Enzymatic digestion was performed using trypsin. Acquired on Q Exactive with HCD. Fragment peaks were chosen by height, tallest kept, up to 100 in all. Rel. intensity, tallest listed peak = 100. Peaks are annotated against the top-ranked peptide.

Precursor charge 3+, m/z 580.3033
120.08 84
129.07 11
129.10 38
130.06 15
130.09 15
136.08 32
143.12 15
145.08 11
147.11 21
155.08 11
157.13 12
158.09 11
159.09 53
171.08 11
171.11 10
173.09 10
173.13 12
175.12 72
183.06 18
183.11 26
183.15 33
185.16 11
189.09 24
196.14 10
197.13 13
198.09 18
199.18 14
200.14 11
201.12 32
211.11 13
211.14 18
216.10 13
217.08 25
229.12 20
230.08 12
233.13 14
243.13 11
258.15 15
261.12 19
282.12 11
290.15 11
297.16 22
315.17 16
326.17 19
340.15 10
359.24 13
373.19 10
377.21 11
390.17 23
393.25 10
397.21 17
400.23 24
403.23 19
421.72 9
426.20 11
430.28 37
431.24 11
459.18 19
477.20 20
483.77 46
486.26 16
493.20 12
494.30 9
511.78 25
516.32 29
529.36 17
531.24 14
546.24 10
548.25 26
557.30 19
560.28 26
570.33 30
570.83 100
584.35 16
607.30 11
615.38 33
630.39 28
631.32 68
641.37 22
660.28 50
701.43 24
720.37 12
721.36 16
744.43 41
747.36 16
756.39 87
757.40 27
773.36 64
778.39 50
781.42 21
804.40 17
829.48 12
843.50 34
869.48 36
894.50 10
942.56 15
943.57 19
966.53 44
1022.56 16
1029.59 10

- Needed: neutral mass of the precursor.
  1737.888 Da, which is the difference m/z − 1.00728 multiplied by 3.

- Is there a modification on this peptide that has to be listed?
  No, nothing to report.

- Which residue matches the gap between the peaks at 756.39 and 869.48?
  Spacing 113.09 -> leucine or isoleucine (L/I), residue mass 113.08.

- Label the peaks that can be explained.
  y1 147.11, y3 393.25, y3++ 197.13, y4 494.30, y5 641.37, y6 756.39, y7 869.48, y8 966.53, y8++ 483.77, b2 217.08, b5 531.24, b6 660.28, b7 773.36, b13++ 747.36, y1-H2O 129.10, y1-NH3 130.09, a2 189.09, internal GKE-H2O 297.16, internal GKE 315.17, internal PLD 326.17, internal PLDFTF 721.36, F immonium 120.08

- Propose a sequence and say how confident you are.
  1. TDGKEELPLDFTFVK (prob. 99%)

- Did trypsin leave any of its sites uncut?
  Yes: after K4 (1 in all).